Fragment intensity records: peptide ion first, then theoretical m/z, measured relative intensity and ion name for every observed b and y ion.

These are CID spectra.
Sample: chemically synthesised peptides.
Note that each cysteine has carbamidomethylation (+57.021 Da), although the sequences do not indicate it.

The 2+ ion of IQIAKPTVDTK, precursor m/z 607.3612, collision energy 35
-----
* 242.150 [0.35] b2
* 248.160 [0.42] y2
* 326.213 [0.01] b6 2+
* 355.234 [0.18] b3
* 363.187 [0.04] y3
* 394.729 [0.02] y7 2+
* 426.271 [0.14] b4
* 430.248 [0.01] y8 2+
* 462.256 [0.01] y4
* 486.790 [0.23] y9 2+
* 534.308 [0.02] b10 2+
* 550.819 [0.21] y10 2+
* 554.366 [0.06] b5
* 563.304 [0.01] y5
* 651.419 [0.01] b6
* 660.356 [0.52] y6
* 752.466 [0.02] b7
* 788.451 [0.21] y7
* 851.535 [0.06] b8
* 859.488 [0.49] y8
* 966.562 [1.00] b9
* 972.572 [0.65] y9
* 1067.609 [0.07] b10
* 1100.631 [0.01] y10
-----

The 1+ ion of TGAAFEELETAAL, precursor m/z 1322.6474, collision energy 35
-----
* 448.219 [0.01] b5
* 504.266 [0.01] y5
* 577.262 [0.01] b6
* 617.350 [0.01] y6
* 706.304 [0.03] b7
* 746.393 [0.01] y7
* 819.388 [0.08] b8
* 875.436 [0.01] y8
* 948.431 [0.18] b9
* 1022.504 [0.01] y9
* 1049.479 [0.21] b10
* 1093.541 [0.01] y10
* 1120.516 [0.68] b11
* 1164.578 [0.01] y11
* 1191.553 [1.00] b12
* 1221.600 [0.01] y12
-----

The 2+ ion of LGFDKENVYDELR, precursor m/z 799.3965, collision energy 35
-----
* 288.203 [0.31] y2
* 318.181 [0.03] b3
* 345.676 [0.01] b6 2+
* 417.246 [0.48] y3
* 433.208 [0.26] b4
* 452.232 [0.01] b8 2+
* 519.249 [0.01] y8 2+
* 532.273 [0.22] y4
* 561.303 [0.12] b5
* 583.296 [0.46] y9 2+
* 591.277 [0.01] b10 2+
* 640.810 [0.18] y10 2+
* 655.799 [0.02] b11 2+
* 690.346 [0.24] b6
* 695.336 [0.74] y5
* 712.341 [0.01] b12 2+
* 714.344 [0.45] y11 2+
* 742.854 [0.50] y12 2+
* 794.404 [0.10] y6
* 804.389 [0.01] b7
* 903.457 [0.31] b8
* 908.447 [0.87] y7
* 1037.490 [1.00] y8
* 1066.520 [0.10] b9
* 1165.585 [0.37] y9
* 1181.547 [0.33] b10
* 1280.612 [0.11] y10
* 1310.590 [0.17] b11
* 1423.674 [0.06] b12
* 1427.680 [0.01] y11
* 1484.702 [0.01] y12
-----

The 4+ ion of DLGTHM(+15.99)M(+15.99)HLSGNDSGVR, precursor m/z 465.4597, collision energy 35
-----
* 166.108 [0.02] y3 2+
* 175.119 [0.05] y1
* 209.624 [0.05] y4 2+
* 229.118 [0.18] b2
* 267.138 [0.05] y5 2+
* 274.187 [0.08] y2
* 286.140 [0.02] b3
* 319.130 [0.33] b8 3+
* 324.159 [0.01] y6 2+
* 331.209 [1.00] y3
* 336.145 [0.01] b6 2+
* 347.841 [0.01] y10 3+
* 356.825 [0.02] b9 3+
* 387.187 [0.15] b4
* 396.186 [0.09] y8 2+
* 396.852 [0.02] y11 3+
* 404.843 [0.02] b11 3+
* 418.241 [0.18] y4
* 442.857 [0.13] b12 3+
* 452.728 [0.30] y9 2+
* 478.192 [0.01] b8 2+
* 481.199 [0.30] b13 3+
* 491.550 [0.02] y13 3+
* 510.210 [0.72] b14 3+
* 521.257 [0.02] y10 2+
* 524.246 [0.06] b5
* 525.233 [0.01] y14 3+
* 529.217 [0.02] b15 3+
* 533.268 [0.13] y5
* 534.734 [0.03] b9 2+
* 544.240 [0.40] y15 3+
* 562.240 [0.02] b16 3+
* 578.250 [0.03] b10 2+
* 663.782 [0.25] b12 2+
* 668.293 [0.01] y12 2+
* 704.332 [0.01] y7
* 721.295 [0.91] b13 2+
* 736.822 [0.01] y13 2+
* 764.811 [0.02] b14 2+
* 787.346 [0.01] y14 2+
* 791.364 [0.01] y8
* 793.322 [0.02] b15 2+
* 818.317 [0.01] b7
* 842.856 [0.01] b16 2+
* 872.399 [0.01] y16 2+
* 904.448 [0.01] y9
* 955.376 [0.01] b8
* 1068.460 [0.01] b9
-----

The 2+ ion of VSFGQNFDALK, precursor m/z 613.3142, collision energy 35
-----
* 187.108 [0.02] b2
* 260.197 [0.03] y2
* 297.168 [0.01] y5 2+
* 331.234 [0.05] y3
* 334.176 [0.01] b3
* 354.190 [0.01] y6 2+
* 391.198 [0.02] b4
* 418.219 [0.02] y7 2+
* 446.261 [0.08] y4
* 446.730 [0.08] y8 2+
* 520.264 [1.00] y9 2+
* 593.329 [0.06] y5
* 633.299 [0.01] b6
* 707.372 [0.18] y6
* 780.367 [0.02] b7
* 835.431 [0.09] y7
* 892.452 [0.32] y8
* 895.394 [0.04] b8
* 966.432 [0.02] b9
* 1039.521 [0.19] y9
* 1079.516 [0.06] b10
* 1126.553 [0.04] y10
-----

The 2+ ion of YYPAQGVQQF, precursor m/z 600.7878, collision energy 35
-----
* 294.145 [0.31] y2
* 327.134 [0.18] b2
* 422.203 [0.76] y3
* 424.187 [0.20] b3
* 495.224 [0.38] b4
* 521.272 [0.12] y4
* 578.293 [1.00] y5
* 623.282 [0.66] b5
* 680.304 [0.15] b6
* 706.352 [0.45] y6
* 777.389 [0.03] y7
* 779.372 [0.67] b7
* 874.442 [0.10] y8
* 907.431 [0.32] b8
* 1035.489 [0.05] b9
* 1037.505 [0.25] y9
-----